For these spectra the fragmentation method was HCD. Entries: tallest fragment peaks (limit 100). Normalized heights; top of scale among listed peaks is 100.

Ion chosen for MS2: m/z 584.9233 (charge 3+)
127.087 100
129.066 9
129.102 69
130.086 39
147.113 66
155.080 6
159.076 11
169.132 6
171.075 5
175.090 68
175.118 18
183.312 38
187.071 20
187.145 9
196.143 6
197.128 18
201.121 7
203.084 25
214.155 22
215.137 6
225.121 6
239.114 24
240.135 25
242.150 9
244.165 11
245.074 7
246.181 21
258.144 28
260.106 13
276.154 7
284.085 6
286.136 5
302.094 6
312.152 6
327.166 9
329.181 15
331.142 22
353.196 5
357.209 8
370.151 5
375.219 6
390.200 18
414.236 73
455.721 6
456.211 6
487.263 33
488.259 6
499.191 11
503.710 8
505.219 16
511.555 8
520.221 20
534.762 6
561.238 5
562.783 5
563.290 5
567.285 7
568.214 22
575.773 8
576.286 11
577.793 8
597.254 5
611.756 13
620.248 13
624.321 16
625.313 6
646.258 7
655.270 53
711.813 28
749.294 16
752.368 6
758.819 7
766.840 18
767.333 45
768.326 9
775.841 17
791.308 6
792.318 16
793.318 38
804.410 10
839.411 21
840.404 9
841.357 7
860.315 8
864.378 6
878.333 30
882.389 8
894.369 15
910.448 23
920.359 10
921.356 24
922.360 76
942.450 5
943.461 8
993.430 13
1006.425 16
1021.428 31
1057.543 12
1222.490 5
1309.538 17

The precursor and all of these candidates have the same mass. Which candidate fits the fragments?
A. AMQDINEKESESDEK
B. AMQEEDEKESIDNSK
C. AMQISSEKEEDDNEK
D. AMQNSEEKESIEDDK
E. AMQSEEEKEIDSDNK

Answer: C

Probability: 0.99
Explained peaks: 129.10: y1-H2O+, 130.09: y1-NH3+, 147.11: y1+, 175.09: a2+, 203.08: b2+, 258.14: y2-H2O+, 276.15: y2+, 329.18: int QIS, 331.14: b3+, 390.20: y3+, 505.22: y4+, 611.76: y10++, 620.25: y5+, 646.26: y11-H2O++, 655.27: y11++, 711.81: y12++, 749.29: y6+, 766.84: y13-H2O++, 767.33: y13-NH3++, 775.84: y13++, 841.36: y14++, 860.32: y7-H2O+, 878.33: y7+, 1006.43: y8+, 1222.49: y10+, 1309.54: y11+